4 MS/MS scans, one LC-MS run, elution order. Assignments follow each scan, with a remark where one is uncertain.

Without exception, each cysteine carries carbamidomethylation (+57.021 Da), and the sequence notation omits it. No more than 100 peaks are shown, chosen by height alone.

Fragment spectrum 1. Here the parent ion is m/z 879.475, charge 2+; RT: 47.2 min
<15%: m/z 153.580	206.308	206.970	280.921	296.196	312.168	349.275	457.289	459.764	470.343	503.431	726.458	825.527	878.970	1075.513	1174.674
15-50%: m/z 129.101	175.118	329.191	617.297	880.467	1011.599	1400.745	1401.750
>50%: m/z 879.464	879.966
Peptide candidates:
- GKGNPEYWVAVVKPGR via the M+1 peak [very high]
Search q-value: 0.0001
Species: Nitrospira moscoviensis
Neutral mass: 1756.935 Da (M+1 peak)
Order not shown by the fragments: G1-N4, P5-E6, A10-V12, P14-G15
Ion assignments:
* 175.118 = y(1)
* 329.191 = y(3)
* 457.289 = y(4)
* 726.458 = y(7)
* 825.527 = y(8)
* 1011.599 = y(9)
* 1174.674 = y(10)
* 1400.745 = y(12)
* 312.168 = y(3)-NH3
* 878.970 = p 2+
* 879.464 = p 2+ iso1
* 879.966 = p 2+ iso2
* 880.467 = p 2+ iso3
* 1401.750 = y(12) iso1

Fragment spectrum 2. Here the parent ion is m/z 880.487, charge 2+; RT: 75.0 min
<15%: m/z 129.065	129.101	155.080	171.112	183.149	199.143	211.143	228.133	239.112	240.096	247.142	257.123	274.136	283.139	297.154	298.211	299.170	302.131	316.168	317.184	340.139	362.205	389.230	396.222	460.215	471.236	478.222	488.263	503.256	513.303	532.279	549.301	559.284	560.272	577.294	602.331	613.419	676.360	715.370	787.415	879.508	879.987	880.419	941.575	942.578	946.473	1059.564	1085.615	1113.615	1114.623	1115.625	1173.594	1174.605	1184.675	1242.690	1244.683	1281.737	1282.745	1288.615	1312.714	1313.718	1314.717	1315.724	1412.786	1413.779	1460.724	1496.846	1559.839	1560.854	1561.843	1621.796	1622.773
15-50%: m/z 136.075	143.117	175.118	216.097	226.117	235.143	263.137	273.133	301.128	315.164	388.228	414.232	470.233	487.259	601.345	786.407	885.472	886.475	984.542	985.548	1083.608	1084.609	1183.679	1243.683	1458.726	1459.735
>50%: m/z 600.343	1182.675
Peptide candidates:
- YVSQVVVVVADLPQSR via the M+1 peak [very high]
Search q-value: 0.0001
Species: Nitrospira moscoviensis
Neutral mass: 1758.959 Da (M+1 peak)
Order not shown by the fragments: Y1-V2, S3-Q4, P13-S15
Ion assignments:
* 175.118 = y(1)
* 487.259 = y(4)
* 600.343 = y(5)
* 715.370 = y(6)
* 786.407 = y(7)
* 885.472 = y(8)
* 984.542 = y(9)
* 1083.608 = y(10)
* 1182.675 = y(11)
* 1281.737 = y(12)
* 1496.846 = y(14)
* 263.137 = b(2)
* 478.222 = b(4)
* 577.294 = b(5)
* 676.360 = b(6)
* 470.233 = y(4)-NH3
* 460.215 = b(4)-H2O
* 559.284 = b(5)-H2O
* 560.272 = b(5)-NH3
* 235.143 = a(2)
* 549.301 = a(5)
* 879.987 = p 2+
* 143.117 = internal-VA-CO
* 171.112 = internal-VA
* 183.149 = internal-LP-CO
* 199.143 = internal-VV
* 211.143 = internal-LP
* 216.097 = internal-SQ
* 226.117 = internal-PQ
* 228.133 = internal-QV
* 297.154 = internal-VSQ-H2O
* 298.211 = internal-VVV
* 315.164 = internal-VSQ
* 414.232 = internal-VSQV
* 136.075 = Imm-Y
* 316.168 = internal-VSQ iso1
* 471.236 = y(4)-NH3 iso1
* 488.263 = y(4) iso1
* 601.345 = y(5) iso1
* 787.415 = y(7) iso1
* 886.475 = y(8) iso1
* 985.548 = y(9) iso1
* 1084.609 = y(10) iso1
* 1085.615 = y(10) iso2
* 1183.679 = y(11) iso1
* 1184.675 = y(11) iso2
* 1282.745 = y(12) iso1

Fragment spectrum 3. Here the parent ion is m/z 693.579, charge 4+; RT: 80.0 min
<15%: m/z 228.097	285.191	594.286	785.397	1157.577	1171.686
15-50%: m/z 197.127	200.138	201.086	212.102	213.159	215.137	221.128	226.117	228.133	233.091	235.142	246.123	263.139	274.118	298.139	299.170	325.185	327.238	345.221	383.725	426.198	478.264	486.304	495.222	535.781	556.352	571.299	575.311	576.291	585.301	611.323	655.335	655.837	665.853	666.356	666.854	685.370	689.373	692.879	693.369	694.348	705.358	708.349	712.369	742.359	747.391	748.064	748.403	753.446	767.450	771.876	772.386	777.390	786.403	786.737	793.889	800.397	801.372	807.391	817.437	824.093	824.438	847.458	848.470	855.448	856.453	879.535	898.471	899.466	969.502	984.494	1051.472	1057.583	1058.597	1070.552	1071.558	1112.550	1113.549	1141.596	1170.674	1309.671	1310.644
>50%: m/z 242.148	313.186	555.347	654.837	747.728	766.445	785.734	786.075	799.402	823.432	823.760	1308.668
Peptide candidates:
- AKGN[Deamidated]NVTDFSGTYSWATAVSHTELGR via the M+1 peak [low]
- AKGNN[Deamidated]VTDFSGTYSWATAVSHTELGR via the M+1 peak [low]
Species: Nitrospira moscoviensis
Neutral mass: 2770.287 Da (M+1 peak)
Ion assignments under the best match:
* 345.221 = y(3)
* 575.311 = y(5)
* 712.369 = y(6)
* 799.402 = y(7)
* 898.471 = y(8)
* 969.502 = y(9)
* 1070.552 = y(10)
* 535.781 = y(10) 2+
* 1141.596 = y(11)
* 571.299 = y(11) 2+
* 200.138 = b(2)
* 585.301 = b(6)
* 801.372 = b(8)
* 1310.644 = y(12)-NH3
* 1071.558 = y(10) iso1

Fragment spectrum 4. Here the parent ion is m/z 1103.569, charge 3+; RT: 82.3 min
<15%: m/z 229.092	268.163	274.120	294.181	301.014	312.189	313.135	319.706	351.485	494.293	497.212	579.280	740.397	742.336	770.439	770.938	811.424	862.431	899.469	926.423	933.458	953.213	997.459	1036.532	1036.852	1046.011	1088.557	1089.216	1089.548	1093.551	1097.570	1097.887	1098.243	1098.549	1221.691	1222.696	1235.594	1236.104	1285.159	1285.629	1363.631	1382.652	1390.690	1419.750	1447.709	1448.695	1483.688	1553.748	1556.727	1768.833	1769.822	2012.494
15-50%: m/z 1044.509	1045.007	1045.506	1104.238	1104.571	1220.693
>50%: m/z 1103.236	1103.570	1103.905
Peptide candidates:
- LSPTLIGRPIGDYRPLAEEMAESAPTQPAAR via the M+1 peak [low]
Neutral mass: 3307.685 Da (M+1 peak)
Ion assignments:
* 740.397 = y(7)
* 811.424 = y(8)
* 1098.549 = y(11)
* 1768.833 = y(17)
* 1044.509 = y(19) 2+
* 1235.594 = y(23) 2+
* 1036.532 = y(29) 3+
* 1220.693 = b(12)
* 770.439 = b(14) 2+
* 1447.709 = b(27) 2+
* 494.293 = b(5)-H2O
* 1097.570 = p-NH3 3+
* 1103.236 = p 3+
* 268.163 = internal-PIG
* 294.181 = internal-PTL-H2O
* 312.189 = internal-PTL
* 770.938 = b(14) 2+ iso1
* 1045.007 = y(19) 2+ iso1
* 1045.506 = y(19) 2+ iso2
* 1046.011 = y(19) 2+ iso3
* 1103.570 = p 3+ iso1
* 1103.905 = p 3+ iso2
* 1104.238 = p 3+ iso3
* 1221.691 = b(12) iso1
* 1222.696 = b(12) iso2
* 1236.104 = y(23) 2+ iso1
* 1769.822 = y(17) iso1

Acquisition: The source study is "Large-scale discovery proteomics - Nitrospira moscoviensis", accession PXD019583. The sample is from Nitrospira moscoviensis. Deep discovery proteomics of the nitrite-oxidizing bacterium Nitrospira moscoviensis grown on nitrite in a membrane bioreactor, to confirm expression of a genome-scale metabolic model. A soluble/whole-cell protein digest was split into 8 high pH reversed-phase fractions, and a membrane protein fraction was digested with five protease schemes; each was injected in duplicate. Experimental condition: run type: fraction series; strain: M-1; genome: NZ_CP011801.1; material: cells; medium: NOB mineral salts medium with nitrite; setting: membrane bioreactor, steady state; extract: soluble protein fraction, high pH reversed-phase fractionated; fraction: high pH fraction 6. Proteolysis was carried out with trypsin. Data acquired on Q Exactive.